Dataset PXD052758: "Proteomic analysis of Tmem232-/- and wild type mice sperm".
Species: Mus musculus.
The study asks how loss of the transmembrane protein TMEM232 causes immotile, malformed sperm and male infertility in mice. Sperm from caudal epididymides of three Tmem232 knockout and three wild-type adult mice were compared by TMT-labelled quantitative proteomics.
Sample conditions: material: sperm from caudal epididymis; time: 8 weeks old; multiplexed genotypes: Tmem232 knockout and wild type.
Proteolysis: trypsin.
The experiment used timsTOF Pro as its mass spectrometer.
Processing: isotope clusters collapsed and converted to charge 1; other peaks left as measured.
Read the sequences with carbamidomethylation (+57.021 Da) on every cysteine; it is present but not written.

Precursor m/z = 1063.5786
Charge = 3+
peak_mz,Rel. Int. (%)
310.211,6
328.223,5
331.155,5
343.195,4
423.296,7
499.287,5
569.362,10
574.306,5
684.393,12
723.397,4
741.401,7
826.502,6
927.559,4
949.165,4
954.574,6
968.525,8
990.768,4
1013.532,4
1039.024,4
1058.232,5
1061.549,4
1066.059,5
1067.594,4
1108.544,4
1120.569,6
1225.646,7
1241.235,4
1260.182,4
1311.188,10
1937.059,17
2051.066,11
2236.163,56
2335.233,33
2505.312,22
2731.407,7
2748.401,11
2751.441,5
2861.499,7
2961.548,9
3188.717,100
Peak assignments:
y17++ 968.525
y18+ 2051.066
y19++ 1061.549
y20+ 2236.163
y21+ 2335.233
y23+ 2505.312
y25+ 2748.401
y26+ 2861.499
b3+ 328.223
b5+ 569.362
b6+ 684.393
b7+ 741.401
b10+ 1067.594
y25-NH3+ 2731.407
b3-H2O+ 310.211
b4-H2O+ 423.296
b7-H2O+ 723.397
p+ 3188.717
int TLQ 343.195
Ranked matches: {"LLTLQDGLVNADPTILFHTCHSIAQVIAK": "90%"}
PTMs: only the fixed ones
Molecular formula: C143H234N38O42S
Error: +2.4 ppm
Source protein: Maestro heat-like repeat-containing protein family member 1 (Mroh1, E0CZ22)
Protein positions: 1015-1043
Neutral mass: 3187.714 Da